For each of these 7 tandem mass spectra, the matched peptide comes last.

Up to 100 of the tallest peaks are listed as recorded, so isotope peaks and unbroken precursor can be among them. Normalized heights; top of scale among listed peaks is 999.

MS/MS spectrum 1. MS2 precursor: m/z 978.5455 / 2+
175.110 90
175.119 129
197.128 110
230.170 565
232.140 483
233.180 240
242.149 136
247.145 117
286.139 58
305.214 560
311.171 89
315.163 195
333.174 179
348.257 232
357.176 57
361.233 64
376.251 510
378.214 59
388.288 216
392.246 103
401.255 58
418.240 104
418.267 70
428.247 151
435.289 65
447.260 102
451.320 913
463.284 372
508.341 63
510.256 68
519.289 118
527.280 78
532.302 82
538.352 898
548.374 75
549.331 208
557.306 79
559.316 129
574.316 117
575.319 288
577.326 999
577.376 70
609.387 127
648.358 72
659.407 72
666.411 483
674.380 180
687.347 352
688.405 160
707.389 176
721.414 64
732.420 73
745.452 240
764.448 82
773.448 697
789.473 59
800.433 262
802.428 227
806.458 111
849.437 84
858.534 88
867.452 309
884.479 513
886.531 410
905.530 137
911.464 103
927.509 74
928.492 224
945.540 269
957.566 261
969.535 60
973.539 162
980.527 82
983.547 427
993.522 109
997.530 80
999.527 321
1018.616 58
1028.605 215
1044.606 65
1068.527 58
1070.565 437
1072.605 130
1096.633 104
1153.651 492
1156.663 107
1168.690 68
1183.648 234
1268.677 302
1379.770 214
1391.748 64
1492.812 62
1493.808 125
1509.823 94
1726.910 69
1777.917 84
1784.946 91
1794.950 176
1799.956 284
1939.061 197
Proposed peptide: [+304.2071]-ASNPVIAAQLC[+45.9877]SK[+304.2071], 90%
Protein match: Band 4.1-like protein 4B (Epb41l4b, Q9JMC8)
Position in protein: 427-439
Peak identities:
- 197.128: int. PV
- 242.149: int. QL
- 305.214: cleaved tag
- 311.171: int. NPV
- 348.257: a(1)
- 376.251: b(1)
- 435.289: a(2)
- 451.320: y(1)
- 463.284: b(2)
- 538.352: y(2)
- 549.331: a(3)
- 559.316: b(3)-H2O
- 577.326: b(3)
- 674.380: b(4)
- 687.347: y(3)
- 745.452: a(5)
- 773.448: b(5)
- 800.433: y(4)
- 858.534: a(6)
- 886.531: b(6)
- 911.464: y(5)-NH3
- 928.492: y(5)
- 957.566: b(7)
- 969.535: precursor-H2O++
- 999.527: y(6)
- 1028.605: b(8)
- 1070.565: y(7)
- 1156.663: b(9)
- 1183.648: y(8)
- 1379.770: y(10)
- 1493.808: y(11)

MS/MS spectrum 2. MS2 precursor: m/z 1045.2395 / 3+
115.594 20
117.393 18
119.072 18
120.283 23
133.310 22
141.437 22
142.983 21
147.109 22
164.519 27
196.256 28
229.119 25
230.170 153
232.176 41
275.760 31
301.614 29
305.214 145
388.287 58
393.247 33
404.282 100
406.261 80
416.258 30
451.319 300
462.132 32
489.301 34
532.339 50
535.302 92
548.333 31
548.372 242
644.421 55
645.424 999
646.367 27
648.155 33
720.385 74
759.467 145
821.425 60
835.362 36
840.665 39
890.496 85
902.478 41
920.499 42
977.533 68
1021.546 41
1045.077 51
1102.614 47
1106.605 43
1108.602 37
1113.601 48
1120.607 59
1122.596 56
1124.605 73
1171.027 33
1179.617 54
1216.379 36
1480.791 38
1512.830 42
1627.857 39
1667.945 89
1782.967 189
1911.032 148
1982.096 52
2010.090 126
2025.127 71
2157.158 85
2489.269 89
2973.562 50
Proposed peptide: (tmtpro)-TEGGATVTVK(tmtpro)DDQVFSMNPPK(tmtpro), 99%
Protein match: Myosin-4 (Myh4, Q5SX39)
Position in protein: 64-84
Stretches of unproven order: G3-A5, K10-D11
Peak identities:
- 305.214: cleaved tag
- 406.261: b(1)
- 451.319: y(1)
- 535.302: b(2)
- 548.333: int. K(tmtpro)D
- 548.372: y(2)
- 645.424: y(3)
- 720.385: b(5)
- 759.467: y(4)
- 821.425: b(6)
- 890.496: y(5)
- 902.478: b(7)-H2O
- 920.499: b(7)
- 977.533: y(6)
- 1021.546: b(8)
- 1102.614: b(9)-H2O
- 1106.605: y(7)-H2O
- 1113.601: b(16)-H2O++
- 1120.607: b(9)
- 1122.596: b(16)++
- 1124.605: y(7)
- 1179.617: b(17)-NH3++
- 1667.945: b(11)
- 1782.967: b(12)
- 1911.032: b(13)
- 1982.096: a(14)
- 2010.090: b(14)
- 2157.158: b(15)
- 2489.269: b(18)

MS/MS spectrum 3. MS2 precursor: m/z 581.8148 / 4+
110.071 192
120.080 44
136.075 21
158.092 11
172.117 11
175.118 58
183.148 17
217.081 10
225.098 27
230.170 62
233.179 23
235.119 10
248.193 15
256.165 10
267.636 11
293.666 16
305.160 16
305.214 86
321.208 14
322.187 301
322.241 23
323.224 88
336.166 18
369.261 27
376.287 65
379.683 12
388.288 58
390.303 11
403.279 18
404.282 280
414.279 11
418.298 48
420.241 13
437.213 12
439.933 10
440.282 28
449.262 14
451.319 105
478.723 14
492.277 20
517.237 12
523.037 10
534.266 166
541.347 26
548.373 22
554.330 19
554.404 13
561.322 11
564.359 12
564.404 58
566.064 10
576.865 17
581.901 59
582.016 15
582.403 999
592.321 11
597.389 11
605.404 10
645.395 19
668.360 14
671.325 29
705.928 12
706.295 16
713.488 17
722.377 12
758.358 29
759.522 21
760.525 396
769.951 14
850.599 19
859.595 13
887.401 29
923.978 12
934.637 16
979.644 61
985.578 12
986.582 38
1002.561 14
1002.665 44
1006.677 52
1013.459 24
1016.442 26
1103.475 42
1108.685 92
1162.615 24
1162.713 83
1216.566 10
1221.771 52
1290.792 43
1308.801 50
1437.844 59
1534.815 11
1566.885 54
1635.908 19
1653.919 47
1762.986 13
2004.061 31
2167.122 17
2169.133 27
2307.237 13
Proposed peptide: (tmtpro)-K(tmtpro)LEELSEESHPDFR, 99%
Protein match: Dynein, axonemal, heavy chain 9 (Dnah9, B1AR51)
Position in protein: 3972-3985
Stretches of unproven order: none
Peak identities:
- 110.071: imm. H
- 120.080: imm. F
- 158.092: y(1)-NH3
- 175.118: y(1)
- 267.636: y(4)++
- 305.160: y(2)-NH3
- 305.214: cleaved tag
- 322.187: y(2)
- 336.166: y(5)++
- 369.261: b(1)++
- 379.683: y(6)++
- 437.213: y(3)
- 517.237: y(4)-NH3
- 534.266: y(4)
- 668.360: b(12)+++
- 671.325: y(5)
- 758.358: y(6)
- 850.599: b(2)
- 887.401: y(7)
- 979.644: b(3)
- 1016.442: y(8)
- 1103.475: y(9)
- 1108.685: b(4)
- 1162.615: precursor++
- 1216.566: y(10)
- 1221.771: b(5)
- 1290.792: b(6)-H2O
- 1308.801: b(6)
- 1437.844: b(7)
- 1566.885: b(8)
- 1635.908: b(9)-H2O
- 1653.919: b(9)

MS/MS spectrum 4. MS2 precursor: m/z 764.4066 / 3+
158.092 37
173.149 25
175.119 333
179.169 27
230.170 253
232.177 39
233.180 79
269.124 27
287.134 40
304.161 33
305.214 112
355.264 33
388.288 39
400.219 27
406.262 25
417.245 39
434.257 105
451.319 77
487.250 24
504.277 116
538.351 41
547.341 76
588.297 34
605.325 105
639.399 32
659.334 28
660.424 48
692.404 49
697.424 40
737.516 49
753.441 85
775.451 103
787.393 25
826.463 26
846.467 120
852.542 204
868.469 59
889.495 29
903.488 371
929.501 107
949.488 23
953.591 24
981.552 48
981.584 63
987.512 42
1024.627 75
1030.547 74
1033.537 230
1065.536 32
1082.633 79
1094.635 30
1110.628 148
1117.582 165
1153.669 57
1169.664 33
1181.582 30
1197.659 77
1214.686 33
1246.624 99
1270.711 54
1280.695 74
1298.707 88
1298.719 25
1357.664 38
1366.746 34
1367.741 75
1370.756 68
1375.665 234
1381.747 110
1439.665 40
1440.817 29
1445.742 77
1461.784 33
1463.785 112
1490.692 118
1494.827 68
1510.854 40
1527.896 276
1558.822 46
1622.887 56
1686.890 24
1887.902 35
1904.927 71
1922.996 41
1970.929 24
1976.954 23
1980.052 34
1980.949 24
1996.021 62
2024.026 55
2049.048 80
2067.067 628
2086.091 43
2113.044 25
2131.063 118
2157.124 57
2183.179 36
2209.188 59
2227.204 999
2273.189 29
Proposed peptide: (tmtpro)-K(tmtpro)DEESTM(ox)LQTSLER, 99%
Protein match: FYVE and coiled-coil domain-containing protein 1 (Fyco1, Q8VDC1)
Position in protein: 1036-1049
Stretches of unproven order: none
Peak identities:
- 158.092: y(1)-NH3
- 175.119: y(1)
- 287.134: y(2)-NH3
- 304.161: y(2)
- 305.214: cleaved tag
- 400.219: y(3)-NH3
- 417.245: y(3)
- 487.250: y(4)-NH3
- 504.277: y(4)
- 588.297: y(5)-NH3
- 605.325: y(5)
- 737.516: b(1)
- 846.467: y(7)
- 852.542: b(2)
- 929.501: y(8)-CH4SO
- 953.591: a(3)
- 981.584: b(3)
- 1030.547: y(9)-CH4SO
- 1082.633: a(4)
- 1110.628: b(4)
- 1117.582: y(10)-CH4SO
- 1169.664: a(5)
- 1181.582: y(10)
- 1197.659: b(5)
- 1246.624: y(11)-CH4SO
- 1270.711: a(6)
- 1280.695: b(6)-H2O
- 1298.707: b(6)
- 1375.665: y(12)-CH4SO
- 1381.747: b(7)-CH4SO
- 1439.665: y(12)
- 1445.742: b(7)
- 1490.692: y(13)-CH4SO
- 1494.827: b(8)-CH4SO
- 1558.822: b(8)
- 1622.887: b(9)-CH4SO
- 1686.890: b(9)

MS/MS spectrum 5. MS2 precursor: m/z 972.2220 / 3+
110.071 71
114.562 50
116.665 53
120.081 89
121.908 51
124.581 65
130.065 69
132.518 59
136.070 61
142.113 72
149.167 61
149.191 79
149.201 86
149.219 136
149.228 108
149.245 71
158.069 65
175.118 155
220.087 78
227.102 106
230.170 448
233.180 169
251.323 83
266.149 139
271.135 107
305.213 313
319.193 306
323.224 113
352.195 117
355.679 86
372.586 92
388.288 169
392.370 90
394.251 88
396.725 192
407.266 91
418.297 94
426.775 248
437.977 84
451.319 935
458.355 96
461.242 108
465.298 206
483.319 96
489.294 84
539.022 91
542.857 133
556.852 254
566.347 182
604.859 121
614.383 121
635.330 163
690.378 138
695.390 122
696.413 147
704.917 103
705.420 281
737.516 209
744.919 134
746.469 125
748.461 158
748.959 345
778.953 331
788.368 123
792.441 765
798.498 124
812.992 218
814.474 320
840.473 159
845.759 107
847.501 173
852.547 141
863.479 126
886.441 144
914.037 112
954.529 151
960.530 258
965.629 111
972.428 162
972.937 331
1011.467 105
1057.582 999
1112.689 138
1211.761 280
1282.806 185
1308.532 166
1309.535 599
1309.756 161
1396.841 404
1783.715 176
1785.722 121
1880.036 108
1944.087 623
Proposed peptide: (tmtpro)-K(tmtpro)DLFVANVQSFPPAPEDK(tmtpro), 99%
Protein match: Beta-arrestin-1 (Arrb1, Q8BWG8)
Position in protein: 77-94
Stretches of unproven order: Q9-F11
Peak identities:
- 120.081: imm. F
- 266.149: int. PPA
- 305.213: cleaved tag
- 396.725: y(4)++
- 426.775: b(2)++
- 451.319: y(1)
- 483.319: b(3)++
- 556.852: b(4)++
- 566.347: y(2)
- 695.390: y(3)
- 737.516: b(1)
- 748.461: b(8)++
- 792.441: y(4)
- 847.501: b(10)-NH3++
- 852.547: b(2)
- 863.479: y(5)
- 960.530: y(6)
- 965.629: b(3)
- 1057.582: y(7)
- 1112.689: b(4)
- 1211.761: b(5)
- 1282.806: b(6)
- 1396.841: b(7)

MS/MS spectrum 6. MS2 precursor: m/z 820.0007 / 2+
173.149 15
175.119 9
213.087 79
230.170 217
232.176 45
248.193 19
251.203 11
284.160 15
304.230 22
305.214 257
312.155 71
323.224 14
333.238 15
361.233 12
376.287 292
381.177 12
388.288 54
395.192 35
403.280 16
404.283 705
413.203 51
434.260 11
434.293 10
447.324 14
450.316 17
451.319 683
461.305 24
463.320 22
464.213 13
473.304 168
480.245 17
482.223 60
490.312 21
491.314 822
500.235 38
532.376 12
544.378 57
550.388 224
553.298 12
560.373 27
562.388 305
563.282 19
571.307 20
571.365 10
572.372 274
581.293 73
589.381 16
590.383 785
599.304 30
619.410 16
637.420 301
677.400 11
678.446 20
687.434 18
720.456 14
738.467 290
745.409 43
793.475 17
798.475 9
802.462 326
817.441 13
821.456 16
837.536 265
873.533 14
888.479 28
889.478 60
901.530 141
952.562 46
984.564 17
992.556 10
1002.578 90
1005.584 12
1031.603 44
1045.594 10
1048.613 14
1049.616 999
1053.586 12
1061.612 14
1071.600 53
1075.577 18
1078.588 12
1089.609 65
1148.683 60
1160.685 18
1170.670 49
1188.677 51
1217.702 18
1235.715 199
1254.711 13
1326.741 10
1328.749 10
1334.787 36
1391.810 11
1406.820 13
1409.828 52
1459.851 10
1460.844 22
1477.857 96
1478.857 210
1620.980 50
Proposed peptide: (tmtpro)-VSVPDVTSVK(tmtpro), 99%
Protein match: Titin (Ttn, A2ASS6)
Position in protein: 2474-2483
Stretches of unproven order: none
Peak identities:
- 213.087: int. PD
- 284.160: int. SVP
- 305.214: cleaved tag
- 312.155: int. VPD
- 376.287: a(1)
- 404.283: b(1)
- 413.203: int. PDVT
- 434.293: y(1)-NH3
- 451.319: y(1)
- 463.320: a(2)
- 473.304: b(2)-H2O
- 491.314: b(2)
- 500.235: int. PDVTS
- 532.376: y(2)-H2O
- 550.388: y(2)
- 562.388: a(3)
- 572.372: b(3)-H2O
- 590.383: b(3)
- 599.304: int. PDVTSV
- 619.410: y(3)-H2O
- 637.420: y(3)
- 687.434: b(4)
- 720.456: y(4)-H2O
- 738.467: y(4)
- 802.462: b(5)
- 837.536: y(5)
- 873.533: a(6)
- 901.530: b(6)
- 952.562: y(6)
- 984.564: b(7)-H2O
- 1002.578: b(7)
- 1031.603: y(7)-H2O
- 1049.616: y(7)
- 1061.612: a(8)
- 1071.600: b(8)-H2O
- 1089.609: b(8)
- 1148.683: y(8)
- 1160.685: a(9)
- 1170.670: b(9)-H2O
- 1188.677: b(9)
- 1217.702: y(9)-H2O
- 1235.715: y(9)

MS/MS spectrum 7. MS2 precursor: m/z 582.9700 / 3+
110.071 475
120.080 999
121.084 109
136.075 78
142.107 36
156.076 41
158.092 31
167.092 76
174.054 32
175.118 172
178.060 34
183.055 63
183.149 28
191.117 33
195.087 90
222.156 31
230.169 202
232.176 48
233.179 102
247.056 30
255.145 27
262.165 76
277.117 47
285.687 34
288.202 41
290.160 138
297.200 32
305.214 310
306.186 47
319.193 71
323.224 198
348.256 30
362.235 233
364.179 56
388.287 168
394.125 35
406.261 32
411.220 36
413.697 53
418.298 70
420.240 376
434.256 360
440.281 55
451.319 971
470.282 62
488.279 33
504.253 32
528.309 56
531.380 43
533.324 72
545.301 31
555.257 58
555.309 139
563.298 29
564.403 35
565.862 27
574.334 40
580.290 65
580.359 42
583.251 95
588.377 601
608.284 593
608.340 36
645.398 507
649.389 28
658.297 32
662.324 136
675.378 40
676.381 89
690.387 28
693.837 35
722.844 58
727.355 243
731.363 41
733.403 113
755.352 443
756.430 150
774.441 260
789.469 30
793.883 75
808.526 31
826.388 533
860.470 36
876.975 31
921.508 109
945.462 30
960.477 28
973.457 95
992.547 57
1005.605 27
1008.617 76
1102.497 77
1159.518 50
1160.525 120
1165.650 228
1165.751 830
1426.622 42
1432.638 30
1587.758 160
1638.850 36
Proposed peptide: [+304.2071]-GPC[+45.9877]FAFEGHK[+304.2071], 90%
Protein match: Vacuolar protein sorting-associated protein 11 homolog (Vps11, Q91W86)
Position in protein: 264-273
Peak identities:
- 110.071: imm. H
- 120.080: imm. F
- 121.084: imm. F M+1
- 167.092: int. GH-CO
- 195.087: int. GH
- 247.056: int. PC[+45.9877]
- 277.117: int. FE
- 305.214: cleaved tag
- 362.235: b(1)
- 394.125: int. PC[+45.9877]F
- 451.319: y(1)
- 580.290: a(3)
- 588.377: y(2)
- 608.284: b(3)
- 645.398: y(3)
- 727.355: a(4)
- 755.352: b(4)
- 756.430: y(4)-H2O
- 774.441: y(4)
- 826.388: b(5)
- 921.508: y(5)
- 945.462: a(6)
- 973.457: b(6)
- 992.547: y(6)
- 1102.497: b(7)
- 1159.518: b(8)

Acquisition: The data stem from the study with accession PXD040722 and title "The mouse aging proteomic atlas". Sample organism: Mus musculus. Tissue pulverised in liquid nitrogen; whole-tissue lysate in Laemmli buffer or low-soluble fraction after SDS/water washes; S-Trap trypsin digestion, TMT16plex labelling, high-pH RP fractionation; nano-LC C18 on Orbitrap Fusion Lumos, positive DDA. The digestion used trypsin. Instrument: Orbitrap Fusion Lumos.